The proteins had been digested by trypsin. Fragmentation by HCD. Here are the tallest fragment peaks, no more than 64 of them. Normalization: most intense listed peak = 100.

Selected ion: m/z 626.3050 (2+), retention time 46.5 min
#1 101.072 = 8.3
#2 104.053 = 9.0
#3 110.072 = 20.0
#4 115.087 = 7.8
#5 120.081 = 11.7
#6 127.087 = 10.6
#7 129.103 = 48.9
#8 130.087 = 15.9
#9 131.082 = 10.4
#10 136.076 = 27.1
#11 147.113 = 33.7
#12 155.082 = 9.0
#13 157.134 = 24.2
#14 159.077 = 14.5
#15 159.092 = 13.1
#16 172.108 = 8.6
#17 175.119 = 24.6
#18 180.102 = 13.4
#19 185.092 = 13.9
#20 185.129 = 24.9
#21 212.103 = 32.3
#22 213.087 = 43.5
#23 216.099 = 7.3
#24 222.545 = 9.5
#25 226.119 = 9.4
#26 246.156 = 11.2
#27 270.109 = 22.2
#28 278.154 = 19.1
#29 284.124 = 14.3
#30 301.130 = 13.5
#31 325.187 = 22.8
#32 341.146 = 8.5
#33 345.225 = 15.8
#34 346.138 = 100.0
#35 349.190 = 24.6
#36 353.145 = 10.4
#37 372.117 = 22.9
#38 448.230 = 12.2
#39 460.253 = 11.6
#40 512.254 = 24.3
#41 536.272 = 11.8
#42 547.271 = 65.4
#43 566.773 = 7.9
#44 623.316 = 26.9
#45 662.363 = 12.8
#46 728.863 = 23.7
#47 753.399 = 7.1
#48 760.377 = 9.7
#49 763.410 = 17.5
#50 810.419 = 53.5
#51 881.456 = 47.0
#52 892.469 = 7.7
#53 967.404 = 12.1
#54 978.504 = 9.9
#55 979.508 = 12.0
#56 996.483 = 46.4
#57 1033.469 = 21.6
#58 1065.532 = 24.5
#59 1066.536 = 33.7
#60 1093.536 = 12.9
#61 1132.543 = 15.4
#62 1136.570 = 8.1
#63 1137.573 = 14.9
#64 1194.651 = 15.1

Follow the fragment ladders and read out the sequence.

From precursor m/z 626.3050 and charge 2+, the neutral mass comes to 1250.595 Da.

y series, read from the C-terminus, beginning at water plus a proton (19.018):
y1 147.113: +128.095 = K
y2 278.154: +131.041 = M
y3 349.190: +71.036 = A
y4 512.254: +163.064 = Y
y6 753.399: +241.145 = maybe L/I + Q; order not shown
y7 810.419: +57.020 = G
y8 881.456: +71.037 = A
y9 996.483: +115.027 = D
y10 1093.536: +97.053 = P
The gap from the last y ion to the whole peptide (MH+) is 158.07, which corresponds to maybe A + S, or G + T; order not shown

These steps get as far as [gap 158.07]PDAG[gap 241.145]YAMK, leaving the gaps open.

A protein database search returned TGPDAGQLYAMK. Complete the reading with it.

158.07 = TG (calculated 158.069)
241.145 = QL (calculated 241.143)
Its calculated mass is 1250.597 Da, and the precursor gives 1250.595.

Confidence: 99%
Assigned peaks:
* 101.072 = imm(Q)
* 104.053 = imm(M)
* 129.103 = y1-H2O
* 130.087 = y1-NH3
* 131.082 = a2
* 136.076 = imm(Y)
* 147.113 = y1
* 159.077 = b2
* 270.109 = int. GPD
* 278.154 = y2
* 284.124 = int. PDA
* 341.146 = int. GPDA
* 349.190 = y3
* 353.145 = b4-H2O
* 512.254 = y4
* 547.271 = y10++
* 566.773 = y11-H2O++
* 753.399 = y6
* 810.419 = y7
* 881.456 = y8
* 996.483 = y9
* 1093.536 = y10
* 1132.543 = y11-H2O